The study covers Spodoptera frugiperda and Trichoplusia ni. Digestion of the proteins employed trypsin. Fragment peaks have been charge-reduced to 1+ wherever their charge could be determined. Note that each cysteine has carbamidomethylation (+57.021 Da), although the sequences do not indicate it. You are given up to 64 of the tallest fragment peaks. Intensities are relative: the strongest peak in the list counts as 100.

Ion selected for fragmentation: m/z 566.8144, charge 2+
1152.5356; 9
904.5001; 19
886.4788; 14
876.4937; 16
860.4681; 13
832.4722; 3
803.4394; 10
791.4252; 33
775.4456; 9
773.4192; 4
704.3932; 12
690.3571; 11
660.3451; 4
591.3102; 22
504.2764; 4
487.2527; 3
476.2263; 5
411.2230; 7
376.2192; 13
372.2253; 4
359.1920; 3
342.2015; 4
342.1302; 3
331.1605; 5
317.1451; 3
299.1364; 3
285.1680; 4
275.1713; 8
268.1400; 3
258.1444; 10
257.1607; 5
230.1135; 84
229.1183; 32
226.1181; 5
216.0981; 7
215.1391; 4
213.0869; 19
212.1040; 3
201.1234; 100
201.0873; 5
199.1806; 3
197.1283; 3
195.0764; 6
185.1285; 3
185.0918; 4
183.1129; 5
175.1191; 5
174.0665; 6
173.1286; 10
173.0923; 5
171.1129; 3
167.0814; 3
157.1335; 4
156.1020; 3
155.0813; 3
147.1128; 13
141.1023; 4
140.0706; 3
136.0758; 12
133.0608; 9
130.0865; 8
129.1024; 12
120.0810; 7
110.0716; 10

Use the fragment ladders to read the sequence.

The precursor sits at m/z 566.8144 with charge 2+, so the neutral mass is 1131.614 Da.

y series read C-terminus first; origin at water plus a proton (19.018):
y1 147.1128: +128.0950 = K
y2 275.1713: +128.0585 = Q
y3 376.2192: +101.0479 = T
y4 504.2764: +128.0572 = Q
y5 591.3102: +87.0338 = S
y6 704.3932: +113.0830 = L/I
y7 791.4252: +87.0320 = S
Remaining mass between the last y ion and MH+: 341.20 = residues not identified by this step

The b series goes from the N-terminus, and its starting value is a proton (1.007):
b2 229.1183: +228.1110 = maybe D + L/I, or E + V, or M + P; order not shown
b3 342.2015: +113.0832 = L/I

Partial sequence: [228.1110 Da]LSLSQTQK. Leu and Ile weigh the same, so both are written L.

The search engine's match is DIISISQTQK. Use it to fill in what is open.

- DI: calculated 228.111, observed 228.1110
Peptide mass: 1131.614 Da (calculated).

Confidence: almost certain
Annotated peaks: 147.11 is y(1); 275.17 is y(2); 376.22 is y(3); 504.28 is y(4); 591.31 is y(5); 704.39 is y(6); 791.43 is y(7); 229.12 is b(2); 342.20 is b(3); 129.10 is y(1)-H2O; 130.09 is y(1)-NH3; 257.16 is y(2)-H2O; 258.14 is y(2)-NH3; 359.19 is y(3)-NH3; 487.25 is y(4)-NH3; 773.42 is y(7)-H2O; 411.22 is b(4)-H2O; 201.12 is a(2); 212.10 is int. QT-H2O; 216.10 is int. SQ; 230.11 is int. QT; 299.14 is int. SQT-H2O; 317.15 is int. SQT